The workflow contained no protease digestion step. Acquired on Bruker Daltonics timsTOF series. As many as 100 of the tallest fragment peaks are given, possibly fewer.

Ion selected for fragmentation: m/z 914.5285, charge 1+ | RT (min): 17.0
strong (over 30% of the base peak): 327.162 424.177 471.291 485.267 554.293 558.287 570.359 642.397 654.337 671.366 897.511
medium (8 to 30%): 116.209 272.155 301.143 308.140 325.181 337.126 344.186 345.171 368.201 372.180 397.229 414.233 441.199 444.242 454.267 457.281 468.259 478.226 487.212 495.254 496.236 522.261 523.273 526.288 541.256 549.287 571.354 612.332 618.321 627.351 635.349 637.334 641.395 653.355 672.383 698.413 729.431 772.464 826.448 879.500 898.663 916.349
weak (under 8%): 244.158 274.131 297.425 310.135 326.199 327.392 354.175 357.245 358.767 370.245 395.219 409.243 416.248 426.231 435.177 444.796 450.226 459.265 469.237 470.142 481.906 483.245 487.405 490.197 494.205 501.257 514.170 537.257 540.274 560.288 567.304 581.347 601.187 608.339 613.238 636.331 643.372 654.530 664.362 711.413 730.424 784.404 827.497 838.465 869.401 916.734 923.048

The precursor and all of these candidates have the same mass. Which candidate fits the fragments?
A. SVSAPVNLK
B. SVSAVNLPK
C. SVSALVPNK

Answer: B (SVSAVNLPK). b and y ions matched in the spectrum: 5 for A, 11 for B and 6 for C.

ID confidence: 99%
Peak annotations:
- 244.158: y2
- 357.245: y3
- 471.291: y4
- 570.359: y5
- 641.395: y6
- 827.497: y8
- 274.131: b3
- 345.171: b4
- 444.242: b5
- 558.287: b6
- 671.366: b7
- 454.267: y4-NH3
- 711.413: y7-NH3
- 327.162: b4-H2O
- 426.231: b5-H2O
- 540.274: b6-H2O
- 541.256: b6-NH3
- 653.355: b7-H2O
- 654.337: b7-NH3
- 416.248: a5
- 643.372: a7
- 897.511: precursor-NH3
- 325.181: internal-NLP
- 372.180: internal-SAVN
- 571.354: y5 iso1